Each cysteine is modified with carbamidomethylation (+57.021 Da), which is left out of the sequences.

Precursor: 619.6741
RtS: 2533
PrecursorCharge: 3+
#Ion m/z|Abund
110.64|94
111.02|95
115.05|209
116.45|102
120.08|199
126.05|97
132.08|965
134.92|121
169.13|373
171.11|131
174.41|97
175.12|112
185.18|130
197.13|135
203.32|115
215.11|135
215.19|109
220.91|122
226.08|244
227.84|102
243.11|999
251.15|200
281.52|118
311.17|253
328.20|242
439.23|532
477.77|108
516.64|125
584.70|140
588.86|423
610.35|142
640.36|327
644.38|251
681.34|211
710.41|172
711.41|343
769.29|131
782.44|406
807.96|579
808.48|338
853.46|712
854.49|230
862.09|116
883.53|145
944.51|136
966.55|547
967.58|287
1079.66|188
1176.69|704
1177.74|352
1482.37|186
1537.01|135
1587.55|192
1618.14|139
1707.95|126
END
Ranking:
- NQPVNQPILAAAQSLHR (90%)
Molecular formula: C80H133N27O24
Monoisotopic mass: 1856.0017 Da
Intensity explained: 41%
Cleavages seen: 7 of 16
Measured neutral mass: 1856.000 Da
Residues whose order the peaks leave open: N1-Q2, P3-V4, N5-Q6, P7-I8, Q13-H16
What each peak is: [(175.12, "y(1)"), (215.11, "a(2)"), (226.08, "b(2)-17"), (243.11, "b(2)"), (311.17, "PVN internal"), (439.23, "b(4)"), (588.86, "y(11)^2+"), (640.36, "y(5)"), (681.34, "b(6)"), (807.96, "y(15)^2+"), (853.46, "y(8)"), (966.55, "y(9)"), (1176.69, "y(11)")]

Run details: Origin (species): Homo sapiens. Fragmentation | HCD.